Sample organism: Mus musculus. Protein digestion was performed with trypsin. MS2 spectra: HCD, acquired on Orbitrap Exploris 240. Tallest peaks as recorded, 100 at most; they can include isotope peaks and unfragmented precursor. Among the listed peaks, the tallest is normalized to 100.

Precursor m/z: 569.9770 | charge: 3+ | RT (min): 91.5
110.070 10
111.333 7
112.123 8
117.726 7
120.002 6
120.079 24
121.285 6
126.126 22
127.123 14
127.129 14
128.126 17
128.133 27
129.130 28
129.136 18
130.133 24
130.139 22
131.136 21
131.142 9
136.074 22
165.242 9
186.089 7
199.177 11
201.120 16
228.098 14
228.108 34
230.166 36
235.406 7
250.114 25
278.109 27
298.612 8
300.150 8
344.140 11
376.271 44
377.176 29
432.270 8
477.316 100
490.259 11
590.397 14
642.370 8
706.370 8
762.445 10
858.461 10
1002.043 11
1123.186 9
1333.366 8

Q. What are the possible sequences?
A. NYVLIDDIGDITK[TMT6plex] (prob. 0.99)

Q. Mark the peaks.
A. y1 = 376.271, y2 = 477.316, y3 = 590.397, y5 = 762.445, b2 = 278.109, b3 = 377.176, b4 = 490.259, a2 = 250.114, internal IDD = 344.140, imm. Y = 136.074, tag ion = 230.166, reporter ion = 126.126, reporter ion = 127.123, reporter ion = 127.129, reporter ion = 128.126, reporter ion = 128.133, reporter ion = 129.130, reporter ion = 129.136, reporter ion = 130.133, reporter ion = 130.139, reporter ion = 131.136, reporter ion = 131.142

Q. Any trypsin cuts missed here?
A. Zero missed sites.

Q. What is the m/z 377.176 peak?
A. Ion b3 is the peak at m/z 377.176: the first 3 residues (NYV), charge 1+.